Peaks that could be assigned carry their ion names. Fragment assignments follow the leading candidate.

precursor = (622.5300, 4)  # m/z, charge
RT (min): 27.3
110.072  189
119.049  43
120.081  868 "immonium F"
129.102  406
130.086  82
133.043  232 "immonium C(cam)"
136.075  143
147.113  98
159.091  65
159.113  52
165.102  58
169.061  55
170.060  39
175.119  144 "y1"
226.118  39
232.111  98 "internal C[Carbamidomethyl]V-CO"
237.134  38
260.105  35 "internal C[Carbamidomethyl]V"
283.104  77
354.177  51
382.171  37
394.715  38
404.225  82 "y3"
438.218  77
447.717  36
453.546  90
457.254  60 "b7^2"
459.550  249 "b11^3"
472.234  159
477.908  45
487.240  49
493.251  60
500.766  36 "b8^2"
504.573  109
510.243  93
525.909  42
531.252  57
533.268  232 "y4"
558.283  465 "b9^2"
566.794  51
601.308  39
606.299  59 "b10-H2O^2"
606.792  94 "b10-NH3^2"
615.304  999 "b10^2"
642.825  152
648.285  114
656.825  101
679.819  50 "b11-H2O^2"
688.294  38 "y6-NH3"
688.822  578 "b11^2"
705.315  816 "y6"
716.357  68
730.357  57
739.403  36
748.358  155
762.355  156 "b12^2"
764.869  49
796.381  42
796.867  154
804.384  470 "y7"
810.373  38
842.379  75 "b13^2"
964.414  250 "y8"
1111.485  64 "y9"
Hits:
1) RQRPEVFSDNM[Oxidation]FC[Carbamidomethyl]VGDETQR [0.90]
Modifications: oxidation on M11 and carbamidomethylation on C13
Precursor error: -6.3 ppm
Explained intensity: 64%
Protein match: Complement C1r subcomponent-like protein (C1RL, Q9NZP8)
Residues: 409-428
Taxon: Homo sapiens
Neutral mass: 2486.091 Da

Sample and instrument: This sample is of Homo sapiens origin. Conditions of this sample: material: urine; clinical group: healthy; extract: protein fraction (ultrafiltration retentate, digested); fraction: fraction 7-9; method: LC-MS/MS, Q Exactive. Fragmentation was carried out by HCD.